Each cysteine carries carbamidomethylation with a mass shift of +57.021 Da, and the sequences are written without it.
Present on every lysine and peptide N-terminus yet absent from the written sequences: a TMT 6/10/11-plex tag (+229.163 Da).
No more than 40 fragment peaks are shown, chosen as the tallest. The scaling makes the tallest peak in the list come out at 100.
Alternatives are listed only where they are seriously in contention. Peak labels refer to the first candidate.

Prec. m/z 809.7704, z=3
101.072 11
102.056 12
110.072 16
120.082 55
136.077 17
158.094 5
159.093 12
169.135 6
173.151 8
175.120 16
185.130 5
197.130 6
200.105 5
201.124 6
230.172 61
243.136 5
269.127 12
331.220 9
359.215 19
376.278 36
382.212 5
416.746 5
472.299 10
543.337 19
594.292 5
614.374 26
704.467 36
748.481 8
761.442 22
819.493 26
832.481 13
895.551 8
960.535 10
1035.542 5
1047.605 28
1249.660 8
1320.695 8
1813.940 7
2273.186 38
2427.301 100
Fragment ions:
  2427.301 prec+
  230.172 intact tag
  120.082 immonium F
  704.467 y4+
  376.278 y1+
  1047.605 y7+
  819.493 y5+
  614.374 b4+
  761.442 b5+
  359.215 b1+
  543.337 b3+
  832.481 b6+
  102.056 immonium E
  101.072 immonium Q
  960.535 b7+
  472.299 b2+
  331.220 a1+
  1320.695 y10+
  1249.660 y9+
  1813.940 y14+
  200.105 int AQ
  185.130 int LA
Proposed peptides: {"ELAAFAQFASDLDDATRK": "confident"}
Share of listed intensity explained: 74%
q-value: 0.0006
Protein match: ATP synthase subunit alpha (atpA, Q0K5M5)
Protein positions: 402-419
Protein's organism: Cupriavidus necator
Measured neutral mass: 2426.289 Da
Residues the ladder does not order: S10-D11, L12-D13, A15-R17

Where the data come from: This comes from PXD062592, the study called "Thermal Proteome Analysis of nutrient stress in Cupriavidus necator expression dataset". Source species: Cupriavidus necator H16. Sample conditions: strain: H16; material: cells. Digestion: trypsin. Instrument = Q Exactive. These are deconvoluted peaks, so an ion of higher charge, the precursor included, can appear at its 1+ m/z.